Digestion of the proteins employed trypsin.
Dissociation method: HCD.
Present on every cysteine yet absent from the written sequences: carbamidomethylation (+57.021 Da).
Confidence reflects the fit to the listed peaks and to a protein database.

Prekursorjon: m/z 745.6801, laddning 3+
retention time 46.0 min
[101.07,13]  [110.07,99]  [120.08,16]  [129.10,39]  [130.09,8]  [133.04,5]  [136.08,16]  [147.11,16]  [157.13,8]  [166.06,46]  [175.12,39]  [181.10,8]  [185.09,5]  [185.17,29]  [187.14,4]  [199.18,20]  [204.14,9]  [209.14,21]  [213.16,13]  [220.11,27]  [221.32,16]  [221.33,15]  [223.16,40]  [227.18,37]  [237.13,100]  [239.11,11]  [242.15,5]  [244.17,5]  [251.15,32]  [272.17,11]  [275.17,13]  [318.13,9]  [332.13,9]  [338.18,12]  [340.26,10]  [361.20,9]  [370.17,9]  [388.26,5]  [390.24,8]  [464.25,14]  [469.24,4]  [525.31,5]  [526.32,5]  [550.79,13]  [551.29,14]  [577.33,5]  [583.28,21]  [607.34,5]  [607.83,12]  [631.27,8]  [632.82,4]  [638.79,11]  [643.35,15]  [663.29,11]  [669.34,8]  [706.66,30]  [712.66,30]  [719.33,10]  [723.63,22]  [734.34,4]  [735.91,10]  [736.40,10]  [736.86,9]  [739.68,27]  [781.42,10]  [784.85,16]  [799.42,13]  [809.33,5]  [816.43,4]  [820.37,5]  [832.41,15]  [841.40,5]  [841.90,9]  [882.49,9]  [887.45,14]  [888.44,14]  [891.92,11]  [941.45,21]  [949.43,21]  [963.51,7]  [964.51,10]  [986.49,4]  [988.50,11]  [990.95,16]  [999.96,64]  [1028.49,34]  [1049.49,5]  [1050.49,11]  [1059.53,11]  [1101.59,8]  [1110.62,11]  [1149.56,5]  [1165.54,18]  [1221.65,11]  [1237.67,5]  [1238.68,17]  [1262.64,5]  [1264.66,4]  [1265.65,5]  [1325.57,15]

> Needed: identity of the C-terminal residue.
R, arginine.

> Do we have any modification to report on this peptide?
No.

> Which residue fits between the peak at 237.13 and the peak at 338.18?
The step is 101.05; threonine (T) has residue mass 101.05 and matches it.

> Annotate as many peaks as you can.
175.12 → y1
464.25 → y4
577.33 → y5
781.42 → y7
941.45 → y8
1028.49 → y9
1165.54 → y10
583.28 → y10^2
1325.57 → y11
663.29 → y11^2
784.85 → y14^2
841.40 → y15^2
891.92 → y16^2
949.43 → y17^2
999.96 → y18^2
712.66 → y19^3
237.13 → b2
338.18 → b3
990.95 → y18-18^2
638.79 → b12-18^2
209.14 → a2
739.68 → precursor-18^3
318.13 → internal TDT
110.07 → H immonium
120.08 → F immonium
133.04 → C(cam) immonium
841.90 → y15^2 iso1

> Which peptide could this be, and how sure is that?
1. VHTDTLSGVCHSCGFISTTR 0.99